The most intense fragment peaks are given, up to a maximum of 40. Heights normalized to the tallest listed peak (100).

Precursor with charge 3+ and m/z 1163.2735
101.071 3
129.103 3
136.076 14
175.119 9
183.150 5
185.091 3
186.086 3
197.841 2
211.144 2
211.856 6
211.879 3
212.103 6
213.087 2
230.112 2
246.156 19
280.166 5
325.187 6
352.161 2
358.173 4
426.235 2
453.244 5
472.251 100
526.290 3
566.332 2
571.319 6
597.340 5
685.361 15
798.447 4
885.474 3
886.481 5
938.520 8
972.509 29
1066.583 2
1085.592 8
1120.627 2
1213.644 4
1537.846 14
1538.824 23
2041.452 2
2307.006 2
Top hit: ANPSLLDKVTVEYYGAQTPLNQLSSINVPEAR (confidence 90%)
Formula: C154H247N41O51 | Mass error: -0.2 ppm | Explained intensity: 83% | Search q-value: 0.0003 | Observed mass: 3486.799 Da
Explained peaks:
* 101.071 = imm(Q)
* 136.076 = imm(Y)
* 175.119 = y1
* 183.150 = internal-PL-CO
* 185.091 = internal-PS
* 186.086 = b2
* 211.144 = internal-PL
* 212.103 = internal-NP
* 230.112 = internal-QT
* 246.156 = y2
* 325.187 = internal-PLN
* 352.161 = b4-H2O
* 358.173 = y3-NH3
* 426.235 = internal-TPLN
* 453.244 = internal-PLNQ
* 472.251 = y4
* 526.290 = internal-PSLLD
* 566.332 = internal-PLNQL
* 571.319 = y5
* 685.361 = y6
* 798.447 = y7
* 885.474 = y8
* 938.520 = b9
* 972.509 = y9
* 1085.592 = y10
* 1120.627 = b11-H2O
* 1213.644 = y11
* 1537.846 = y14

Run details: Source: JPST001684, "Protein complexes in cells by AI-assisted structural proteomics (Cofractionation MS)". Taxon: Bacillus subtilis subsp. subtilis str. 168. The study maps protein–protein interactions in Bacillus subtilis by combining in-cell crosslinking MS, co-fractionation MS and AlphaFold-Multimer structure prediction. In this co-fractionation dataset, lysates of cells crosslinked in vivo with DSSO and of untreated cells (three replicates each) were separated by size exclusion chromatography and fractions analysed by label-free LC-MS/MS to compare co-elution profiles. The proteins underwent trypsin digestion. These spectra were measured on Q Exactive.